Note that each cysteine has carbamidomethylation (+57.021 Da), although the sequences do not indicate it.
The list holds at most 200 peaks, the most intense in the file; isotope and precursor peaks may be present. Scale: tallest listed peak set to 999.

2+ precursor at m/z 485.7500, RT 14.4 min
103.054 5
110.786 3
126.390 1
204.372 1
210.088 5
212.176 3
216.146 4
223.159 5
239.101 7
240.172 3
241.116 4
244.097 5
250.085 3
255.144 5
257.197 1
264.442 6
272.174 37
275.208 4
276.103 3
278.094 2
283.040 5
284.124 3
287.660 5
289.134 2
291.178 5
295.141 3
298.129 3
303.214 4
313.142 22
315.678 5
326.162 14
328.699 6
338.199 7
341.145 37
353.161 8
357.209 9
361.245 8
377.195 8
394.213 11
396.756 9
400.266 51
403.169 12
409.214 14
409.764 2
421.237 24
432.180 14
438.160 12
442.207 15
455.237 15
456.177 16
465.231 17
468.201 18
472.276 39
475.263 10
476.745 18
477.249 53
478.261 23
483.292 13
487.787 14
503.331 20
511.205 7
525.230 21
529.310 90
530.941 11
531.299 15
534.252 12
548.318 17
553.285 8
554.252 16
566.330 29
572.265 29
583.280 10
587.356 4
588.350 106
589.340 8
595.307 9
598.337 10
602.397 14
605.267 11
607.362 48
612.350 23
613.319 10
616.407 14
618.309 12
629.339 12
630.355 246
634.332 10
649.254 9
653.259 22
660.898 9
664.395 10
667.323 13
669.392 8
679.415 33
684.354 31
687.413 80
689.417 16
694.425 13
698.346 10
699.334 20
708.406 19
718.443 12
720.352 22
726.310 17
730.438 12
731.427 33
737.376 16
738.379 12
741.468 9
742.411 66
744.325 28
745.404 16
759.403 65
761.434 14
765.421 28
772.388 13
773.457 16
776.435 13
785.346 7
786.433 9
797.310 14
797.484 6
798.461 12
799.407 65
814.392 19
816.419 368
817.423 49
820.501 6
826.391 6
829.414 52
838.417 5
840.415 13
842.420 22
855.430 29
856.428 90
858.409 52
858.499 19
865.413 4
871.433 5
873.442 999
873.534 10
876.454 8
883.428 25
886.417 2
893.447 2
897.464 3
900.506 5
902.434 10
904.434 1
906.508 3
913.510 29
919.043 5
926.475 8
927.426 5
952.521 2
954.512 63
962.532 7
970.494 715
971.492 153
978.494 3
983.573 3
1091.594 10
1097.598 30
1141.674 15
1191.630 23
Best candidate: PGGETEKPR
Match confidence: 0.99
Not ruled out: none close
Chemical formula: C40H67N13O15
Theoretical neutral mass: 969.4880 Da
Share of listed intensity explained: 56%
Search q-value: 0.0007
Protein's organism: Mus musculus
Neutral mass: 969.485 Da
Termini: one end was not made by the enzyme
Matched peaks: 272.174 (y2), 400.266 (y3), 529.310 (y4), 630.355 (y5), 315.678 (y5 2+), 759.403 (y6), 816.419 (y7), 873.442 (y8), 341.145 (b4), 699.334 (b7), 255.144 (y2-NH3), 612.350 (y5-H2O), 855.430 (y8-H2O), 476.745 (precursor-H2O 2+), 970.494 (precursor), 817.423 (y7 iso1), 971.492 (precursor iso1)

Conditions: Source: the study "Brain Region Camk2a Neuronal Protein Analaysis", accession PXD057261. The sample was obtained from Mus musculus. Recorded for this sample: extract: BONCAT-labelled protein enrichment (DBCO beads). The enzyme used for digestion was trypsin. Instrument of acquisition: timsTOF Pro.